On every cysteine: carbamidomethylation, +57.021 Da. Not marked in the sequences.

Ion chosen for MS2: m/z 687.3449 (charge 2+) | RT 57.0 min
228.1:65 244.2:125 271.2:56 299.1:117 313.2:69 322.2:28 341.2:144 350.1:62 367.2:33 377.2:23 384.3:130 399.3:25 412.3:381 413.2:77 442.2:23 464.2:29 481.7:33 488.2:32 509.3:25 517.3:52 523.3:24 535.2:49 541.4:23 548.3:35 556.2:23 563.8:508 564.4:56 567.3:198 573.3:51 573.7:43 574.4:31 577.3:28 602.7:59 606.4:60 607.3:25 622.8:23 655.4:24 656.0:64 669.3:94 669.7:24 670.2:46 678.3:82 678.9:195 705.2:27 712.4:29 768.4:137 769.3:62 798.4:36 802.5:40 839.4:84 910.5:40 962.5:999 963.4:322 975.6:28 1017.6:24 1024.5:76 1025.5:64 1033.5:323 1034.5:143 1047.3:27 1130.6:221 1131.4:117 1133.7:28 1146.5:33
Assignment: AGVIAPCSCTIPK
Probability: 0.99
Precursor mass error: -6.6 ppm
Intensity explained: 55%
Cleavages seen: 7 of 12
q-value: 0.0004
Protein: 60S acidic ribosomal protein P0 (AB1Y20_015062, A0AB34JZA0)
Residues: 112-124
Species: Prymnesium parvum
Measured neutral mass: 1372.675 Da
Peak labels:
228.1: b3
244.2: y2
313.2: a4
341.2: b4
384.3: a5
412.3: b5
413.2: b5 M+1
509.3: b6
517.3: y9++
669.3: b7
678.3: parent-H2O++
962.5: y8
963.4: y8 M+1
1017.6: b10
1033.5: y9
1034.5: y9 M+1
1130.6: b11
1131.4: b11 M+1

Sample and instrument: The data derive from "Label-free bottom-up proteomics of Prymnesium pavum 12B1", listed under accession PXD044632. Derived from Prymnesium parvum. For digestion, trypsin was used. The mass spectrometer used was Orbitrap Fusion, with CID as the fragmentation method. Fragment tolerance: 0.5 m/z.